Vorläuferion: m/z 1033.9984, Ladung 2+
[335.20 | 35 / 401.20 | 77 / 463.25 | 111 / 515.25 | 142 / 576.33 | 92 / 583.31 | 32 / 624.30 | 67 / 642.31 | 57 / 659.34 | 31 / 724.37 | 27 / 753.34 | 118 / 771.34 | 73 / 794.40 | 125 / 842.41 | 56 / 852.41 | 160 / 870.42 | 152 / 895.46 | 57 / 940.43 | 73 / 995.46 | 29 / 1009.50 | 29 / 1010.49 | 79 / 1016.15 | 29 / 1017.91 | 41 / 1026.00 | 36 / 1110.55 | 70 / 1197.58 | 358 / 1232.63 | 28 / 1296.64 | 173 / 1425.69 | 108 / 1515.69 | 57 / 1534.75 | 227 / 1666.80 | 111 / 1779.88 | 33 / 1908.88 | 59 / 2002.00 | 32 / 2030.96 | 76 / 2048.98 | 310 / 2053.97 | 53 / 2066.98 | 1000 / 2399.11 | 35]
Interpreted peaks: 335.20 y3 +TSK, 463.25 y4 +Q, 576.33 y5 +I, 852.41 y7 +EM[Oxidation], 842.41 b7, 895.46 b8-H2O, 1197.58 b11-H2O, 2066.98 precursor
Plausible peptides:
* EELNKEVASNTEM[Oxidation]IQTSK 80%

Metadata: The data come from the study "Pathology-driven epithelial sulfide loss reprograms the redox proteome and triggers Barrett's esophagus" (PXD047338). Source species: Homo sapiens. Sample conditions: material: esophageal biopsy. The protease used was trypsin. Source instrument: timsTOF Pro 2.